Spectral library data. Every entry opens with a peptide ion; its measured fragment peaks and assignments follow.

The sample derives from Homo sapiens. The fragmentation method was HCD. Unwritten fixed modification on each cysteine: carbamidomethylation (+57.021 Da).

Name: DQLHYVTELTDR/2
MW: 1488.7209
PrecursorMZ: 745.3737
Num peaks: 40
110.072 38 imm H
120.082 4
129.103 9
133.062 9
175.120 29 y1
227.067 6 b2-NH3
231.099 9 internal TE
244.094 56 b2
251.151 10 internal LH
273.139 6
301.130 12 internal HY
357.179 8 b3
376.152 6
391.195 6 y3
414.214 5 internal LHY
449.215 5
466.243 17 a4
478.281 8
494.238 42 b4
504.279 13 y4
567.285 50 y9++
623.830 14 y10++
629.308 7 a5
633.323 8 y5
657.303 23 b5
678.847 5 y11-H2O++
679.347 13 y11-NH3++
688.359 6
693.345 4
728.363 5
734.371 38 y6
736.865 10
756.369 13 b6
787.392 5
833.438 59 y7
987.492 6
996.504 100 y8
1133.564 41 y9
1135.587 7
1246.643 9 y10
Assignment confidence: firm, 99%

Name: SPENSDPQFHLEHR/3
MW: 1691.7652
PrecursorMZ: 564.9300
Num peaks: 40
120.081 36 imm F
136.076 15
157.097 25 a2
173.128 14
175.119 38 y1
185.092 23 b2
199.108 14 internal PE-CO
201.123 13
217.134 20
226.118 15 internal PQ
227.102 16 internal PE
267.115 13
283.140 16
288.203 95
312.179 28 y2
441.219 12 y3
483.753 11 y7++
492.268 100
532.276 97 y8++
535.919 23 y13+++
536.253 25 y13+++ isotope
543.207 12 internal PENSD
554.305 19 y4
588.308 27
633.303 13 y10++
690.324 17 y11++
690.829 18 y11++ isotope
691.363 26 y5
696.335 16
701.396 31
745.841 12 y12-H2O++
746.334 15 y12-NH3++
754.847 20 y12++
785.328 14
838.437 23 y6
843.397 24
886.474 66
914.380 13
1029.394 22
1063.540 13 y8
Assignment confidence: firm, 99%

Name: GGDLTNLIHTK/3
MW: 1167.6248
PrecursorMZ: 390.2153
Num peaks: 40
102.055 4
107.049 2
110.072 5 imm H
115.050 8 b2
120.081 12
127.050 3
129.103 3 y1-H2O
136.076 9
147.113 3 y1
149.023 100
158.093 2
167.034 26
167.054 2
173.056 2
175.119 3
185.127 8
187.144 2
201.123 10
215.139 2
216.098 3
223.064 3
229.118 2
230.077 5 b3
239.114 2
248.161 3 y2
288.029 2
298.211 9
299.061 2
355.069 5
367.209 2 y3-H2O
385.219 5 y3
403.708 2
409.244 4
413.743 4 y7++
427.254 2
498.303 4 y4
556.750 2
611.386 3 y5
725.433 4 y6
826.479 3 y7
Assignment confidence: firm, 99%